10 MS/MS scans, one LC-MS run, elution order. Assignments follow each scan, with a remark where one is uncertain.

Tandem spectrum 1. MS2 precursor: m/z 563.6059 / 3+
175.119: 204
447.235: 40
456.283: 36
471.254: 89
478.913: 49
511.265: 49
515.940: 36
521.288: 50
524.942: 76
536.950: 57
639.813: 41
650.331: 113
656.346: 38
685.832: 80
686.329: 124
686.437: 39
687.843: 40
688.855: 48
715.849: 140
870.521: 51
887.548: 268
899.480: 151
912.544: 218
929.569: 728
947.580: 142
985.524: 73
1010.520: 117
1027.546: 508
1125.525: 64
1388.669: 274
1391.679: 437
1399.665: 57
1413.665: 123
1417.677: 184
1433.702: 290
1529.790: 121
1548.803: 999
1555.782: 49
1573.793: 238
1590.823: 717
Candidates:
1) (+304.21)-SEESRSS(+79.97)PNRR | weak
2) (+304.21)-SEESRS(+79.97)SPNRR | very weak
Too few site-determining ions to place the modification firmly.
Assignments under the best match: y1 at 175.12, b5²⁺ at 447.24, y8-H3PO4²⁺ at 471.25, b2 at 521.29, b3 at 650.33

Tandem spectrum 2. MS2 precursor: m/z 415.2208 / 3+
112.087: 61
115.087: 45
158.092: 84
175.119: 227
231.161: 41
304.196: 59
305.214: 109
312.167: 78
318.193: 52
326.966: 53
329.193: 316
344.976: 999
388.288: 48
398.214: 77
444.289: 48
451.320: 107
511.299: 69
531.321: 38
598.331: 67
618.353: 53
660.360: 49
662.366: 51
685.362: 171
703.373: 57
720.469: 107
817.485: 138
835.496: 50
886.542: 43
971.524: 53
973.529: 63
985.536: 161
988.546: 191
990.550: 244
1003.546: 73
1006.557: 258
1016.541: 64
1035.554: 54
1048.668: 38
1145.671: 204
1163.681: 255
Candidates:
1) (+304.21)-RSSLS(+79.97)PGR | very strong
Chemical formula: C42[13C]7H88N15[15N]2O18P | Protein match: Probable ATP-dependent RNA helicase DDX23 (Ddx23, D3Z0M9)
Assignments: immonium R-NH3 at 112.09, y1-NH3 at 158.09, y1 at 175.12, b1²⁺ at 231.16, cleaved tag at 305.21, y3-NH3 at 312.17, b3²⁺ at 318.19, y3 at 329.19, y4-H3PO4 at 398.21, y5-H3PO4 at 511.30, b2-NH3 at 531.32, y6-H3PO4 at 598.33, b3-NH3 at 618.35, y7-H3PO4 at 685.36, b5-H3PO4 at 817.49

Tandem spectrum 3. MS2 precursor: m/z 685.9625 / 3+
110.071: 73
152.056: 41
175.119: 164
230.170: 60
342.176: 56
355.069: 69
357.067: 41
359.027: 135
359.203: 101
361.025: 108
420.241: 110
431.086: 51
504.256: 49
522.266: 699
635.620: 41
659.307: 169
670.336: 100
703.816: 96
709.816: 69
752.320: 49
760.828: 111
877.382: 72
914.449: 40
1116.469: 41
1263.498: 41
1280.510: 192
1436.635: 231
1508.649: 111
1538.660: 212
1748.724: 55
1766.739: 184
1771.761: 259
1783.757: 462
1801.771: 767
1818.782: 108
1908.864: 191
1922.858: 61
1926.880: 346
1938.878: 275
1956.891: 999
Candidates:
1) (+304.21)-DYSHS(+79.97)SSRDDYPSR | weak
2) (+304.21)-DYSHSS(+79.97)SRDDYPSR | very weak
3) (+304.21)-DYSHSSS(+79.97)RDDYPSR | very weak
Too few site-determining ions to place the modification firmly.
Assignments under the best match: immonium H at 110.07, y1 at 175.12, y3-NH3 at 342.18, y3 at 359.20, b1 at 420.24, y4-H2O at 504.26, y4 at 522.27, b3 at 670.34, y6 at 752.32, b10-H3PO4 at 1436.64, y13-H3PO4 at 1538.66

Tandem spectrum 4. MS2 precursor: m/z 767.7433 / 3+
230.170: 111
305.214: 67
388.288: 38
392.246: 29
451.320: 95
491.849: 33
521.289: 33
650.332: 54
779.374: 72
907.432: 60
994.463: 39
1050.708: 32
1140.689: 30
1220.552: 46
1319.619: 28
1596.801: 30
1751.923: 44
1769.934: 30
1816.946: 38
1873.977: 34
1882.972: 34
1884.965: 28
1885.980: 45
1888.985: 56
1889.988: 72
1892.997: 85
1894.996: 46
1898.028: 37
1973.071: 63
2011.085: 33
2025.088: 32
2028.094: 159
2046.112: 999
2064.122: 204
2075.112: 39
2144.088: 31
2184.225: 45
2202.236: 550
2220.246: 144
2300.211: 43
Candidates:
1) (+304.21)-SEEEQSSAS(+79.97)VK(+304.21)K(+304.21) | weak
2) (+304.21)-SEEEQSS(+79.97)ASVK(+304.21)K(+304.21) | weak
Too few site-determining ions to place the modification firmly.
Protein match: Heterogeneous nuclear ribonucleoproteins C1/C2 (Hnrnpc, Q9Z204)
Assignments under the best match: cleaved tag at 305.21, b1 at 392.25, y1 at 451.32, y3²⁺ at 491.85, b2 at 521.29, b3 at 650.33, b4 at 779.37, b5 at 907.43, b6 at 994.46

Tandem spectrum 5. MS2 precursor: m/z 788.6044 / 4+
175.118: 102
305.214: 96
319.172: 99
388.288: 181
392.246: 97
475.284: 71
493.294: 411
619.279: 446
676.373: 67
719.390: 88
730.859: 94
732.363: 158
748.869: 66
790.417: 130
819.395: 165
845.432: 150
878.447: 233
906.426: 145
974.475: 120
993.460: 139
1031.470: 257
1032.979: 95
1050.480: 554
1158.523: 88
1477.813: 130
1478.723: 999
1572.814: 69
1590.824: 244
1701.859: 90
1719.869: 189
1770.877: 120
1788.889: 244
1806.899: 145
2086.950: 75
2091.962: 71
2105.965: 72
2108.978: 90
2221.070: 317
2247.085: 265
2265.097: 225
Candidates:
1) (+304.21)-STPES(+79.97)GESDK(+304.21)ES(+79.97)VGSSSLGNEGSR | weak
2) (+304.21)-STPES(+79.97)GES(+79.97)DK(+304.21)ESVGSSSLGNEGSR | very weak
3) (+304.21)-STPESGES(+79.97)DK(+304.21)ES(+79.97)VGSSSLGNEGSR | very weak
Too few site-determining ions to place the modification firmly.
Protein match: OTU domain-containing protein 7B (Otud7b, B2RUR8)
Assignments under the best match: y1 at 175.12, cleaved tag at 305.21, y3 at 319.17, b1 at 392.25, b2-H2O at 475.28, b2 at 493.29, y6 at 619.28, b4 at 719.39, y7 at 732.36, y8 at 819.40, b6-H3PO4 at 845.43, y9 at 906.43, b7-H3PO4 at 974.48, y10 at 993.46, y17-H2O²⁺ at 1031.47, y11 at 1050.48

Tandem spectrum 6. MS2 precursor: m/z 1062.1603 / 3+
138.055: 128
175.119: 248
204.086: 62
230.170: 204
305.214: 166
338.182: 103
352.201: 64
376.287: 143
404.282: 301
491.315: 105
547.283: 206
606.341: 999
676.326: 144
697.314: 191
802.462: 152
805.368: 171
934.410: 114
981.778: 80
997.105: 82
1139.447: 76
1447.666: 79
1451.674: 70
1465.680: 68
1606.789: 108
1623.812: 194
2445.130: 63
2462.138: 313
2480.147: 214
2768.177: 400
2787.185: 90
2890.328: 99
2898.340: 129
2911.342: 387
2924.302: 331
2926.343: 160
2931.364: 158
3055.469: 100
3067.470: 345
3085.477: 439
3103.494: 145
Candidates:
1) (+304.21)-VSDPVSS(+79.97)SESSDQEK(+304.21)EEEAATER | very weak
2) (+304.21)-VSDPVS(+79.97)SSESSDQEK(+304.21)EEEAATER | very weak
3) (+304.21)-VSDPVSSS(+79.97)ESSDQEK(+304.21)EEEAATER | very weak
4) (+304.21)-VSDPVSSSES(+79.97)SDQEK(+304.21)EEEAATER | very weak
Too few site-determining ions to place the modification firmly.
Assignments under the best match: y1 at 175.12, cleaved tag at 305.21, a1 at 376.29, b1 at 404.28, b2 at 491.32, y5 at 547.28, b3 at 606.34, y6 at 676.33, b5 at 802.46, y7 at 805.37, y8 at 934.41, y11-NH3 at 1606.79, y11 at 1623.81

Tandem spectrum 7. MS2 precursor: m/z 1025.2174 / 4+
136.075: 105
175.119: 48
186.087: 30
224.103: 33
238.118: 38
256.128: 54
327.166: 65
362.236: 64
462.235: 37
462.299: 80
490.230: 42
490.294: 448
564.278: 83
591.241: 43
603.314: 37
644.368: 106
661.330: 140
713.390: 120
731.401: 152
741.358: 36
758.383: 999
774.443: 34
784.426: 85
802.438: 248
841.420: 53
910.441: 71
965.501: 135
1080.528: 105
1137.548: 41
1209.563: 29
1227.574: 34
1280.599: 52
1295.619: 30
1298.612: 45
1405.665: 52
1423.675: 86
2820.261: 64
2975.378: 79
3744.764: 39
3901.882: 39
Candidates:
1) (+304.21)-GQPGSAYDGTGQPSAAYLSM(+15.99)SQGAVANANST(+79.97)PPPYER | moderate
2) (+304.21)-GQPGSAYDGTGQPSAAYLSM(+15.99)SQGAVANANS(+79.97)TPPPYER | very weak
Too few site-determining ions to place the modification firmly.
Protein match: RNA-binding protein 14 (Rbm14, Q8C2Q3)
Assignments under the best match: immonium Y at 136.08, y1 at 175.12, internal GQ at 186.09, internal PSA-H2O at 238.12, internal PSA at 256.13, internal PSAA at 327.17, b1 at 362.24, a2 at 462.30, internal PSAAY at 490.23, b2 at 490.29, y4 at 564.28, internal PGSAYD at 591.24, internal PSAAYL at 603.31, b4 at 644.37, y5 at 661.33, b5-H2O at 713.39, b5 at 731.40, y6-NH3 at 741.36, y6 at 758.38, a6 at 774.44, b6-H2O at 784.43, b6 at 802.44, y7-H3PO4 at 841.42, b7 at 965.50, b8 at 1080.53, b9 at 1137.55, y11-H3PO4 at 1227.57, b11 at 1295.62, y12-H3PO4 at 1298.61, b12-H2O at 1405.67, b12 at 1423.68

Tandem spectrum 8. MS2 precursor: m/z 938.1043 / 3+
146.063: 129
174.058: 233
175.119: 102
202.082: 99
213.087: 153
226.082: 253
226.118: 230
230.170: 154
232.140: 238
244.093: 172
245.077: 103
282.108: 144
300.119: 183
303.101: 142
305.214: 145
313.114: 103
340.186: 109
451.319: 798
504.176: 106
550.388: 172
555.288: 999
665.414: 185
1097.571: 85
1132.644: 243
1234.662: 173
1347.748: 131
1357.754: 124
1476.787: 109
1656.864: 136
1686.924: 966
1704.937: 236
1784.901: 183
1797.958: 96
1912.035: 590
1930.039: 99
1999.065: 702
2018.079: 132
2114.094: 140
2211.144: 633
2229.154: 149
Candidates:
1) (+42.01)-MENSPDSPQPLELGVAAGRVS(+79.97)PPEGR | very strong
Chemical formula: C115H187N34O44PS | Protein match: Ubiquitin carboxyl-terminal hydrolase MINDY-2 (Mindy2, Q6PDI6)
Assignments: a1 at 146.06, b1 at 174.06, y1 at 175.12, internal NS at 202.08, internal PD at 213.09, internal EN-H2O at 226.08, internal PQ at 226.12, y2 at 232.14, internal EN at 244.09, internal SPD-H2O at 282.11, internal SPD at 300.12, b2 at 303.10, internal PLE at 340.19, b4 at 504.18, y5 at 555.29, y13-H3PO4 at 1234.66, y14-H3PO4 at 1347.75, y15-H3PO4 at 1476.79, y17-H3PO4 at 1686.92, y17 at 1784.90, y19-H3PO4 at 1912.04, y20-H3PO4 at 1999.07, y21-H3PO4 at 2114.09, y22-H3PO4 at 2211.14

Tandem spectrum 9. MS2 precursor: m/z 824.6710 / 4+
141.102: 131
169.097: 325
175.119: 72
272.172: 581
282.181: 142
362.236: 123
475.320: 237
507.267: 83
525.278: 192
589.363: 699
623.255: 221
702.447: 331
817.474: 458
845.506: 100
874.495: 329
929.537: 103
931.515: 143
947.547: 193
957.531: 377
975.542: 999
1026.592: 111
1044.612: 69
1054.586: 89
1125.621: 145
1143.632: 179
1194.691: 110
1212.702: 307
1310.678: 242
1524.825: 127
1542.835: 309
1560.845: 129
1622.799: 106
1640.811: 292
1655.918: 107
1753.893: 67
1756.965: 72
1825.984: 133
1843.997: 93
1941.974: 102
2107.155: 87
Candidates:
1) (+304.21)-GLNLDGTPALSTLGGFS(+79.97)PASK(+304.21)PSS(+79.97)PR | moderate
2) (+304.21)-GLNLDGTPALS(+79.97)TLGGFSPASK(+304.21)PSS(+79.97)PR | very weak
3) (+304.21)-GLNLDGTPALSTLGGFS(+79.97)PASK(+304.21)PS(+79.97)SPR | very weak
Too few site-determining ions to place the modification firmly.
Protein match: Cyclin-L1 (Ccnl1, Q52KE7)
Assignments under the best match: internal PA-CO at 141.10, internal PA at 169.10, y1 at 175.12, y2 at 272.17, internal PAL at 282.18, b1 at 362.24, b2 at 475.32, y5-H3PO4 at 525.28, b3 at 589.36, y5 at 623.26, b4 at 702.45, b5 at 817.47, b6 at 874.50, a7 at 947.55, b7-H2O at 957.53, b7 at 975.54, y7-H3PO4 at 1044.61, b8-H2O at 1054.59, b9-H2O at 1125.62, b9 at 1143.63, y9-H3PO4 at 1212.70, y9 at 1310.68, y13-H3PO4 at 1640.81, y14-H3PO4 at 1753.89, y16-H3PO4 at 1941.97

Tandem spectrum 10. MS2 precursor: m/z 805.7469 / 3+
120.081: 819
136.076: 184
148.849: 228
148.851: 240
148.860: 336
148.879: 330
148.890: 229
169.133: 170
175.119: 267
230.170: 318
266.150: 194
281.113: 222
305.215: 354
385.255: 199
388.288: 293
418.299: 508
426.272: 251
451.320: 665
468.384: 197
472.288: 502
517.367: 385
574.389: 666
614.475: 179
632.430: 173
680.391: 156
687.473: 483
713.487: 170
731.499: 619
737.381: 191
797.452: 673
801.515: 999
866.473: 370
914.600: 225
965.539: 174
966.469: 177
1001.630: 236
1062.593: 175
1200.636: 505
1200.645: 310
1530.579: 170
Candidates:
1) (+304.21)-LVGLNLSSS(+79.97)PVS(+79.97)PVESPLR | strong
2) (+304.21)-LVGLNLSS(+79.97)SPVS(+79.97)PVESPLR | very weak
Too few site-determining ions to place the modification firmly.
Chemical formula: C94[13C]7H174N24[15N]2O37P2 | Protein match: Spindle and centriole-associated protein 1 (Spice1, Q8C804)
Assignments under the best match: y1 at 175.12, cleaved tag at 305.22, y3 at 385.26, b1 at 418.30, y4 at 472.29, b2 at 517.37, b3 at 574.39, b4 at 687.47, y7 at 797.45, b5 at 801.52, y8-H3PO4 at 866.47, b6 at 914.60, y9-H3PO4 at 965.54, b7 at 1001.63, y10-H3PO4 at 1062.59

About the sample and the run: The specimen is from Mus musculus. Digest: trypsin. Spectra from Orbitrap Fusion Lumos.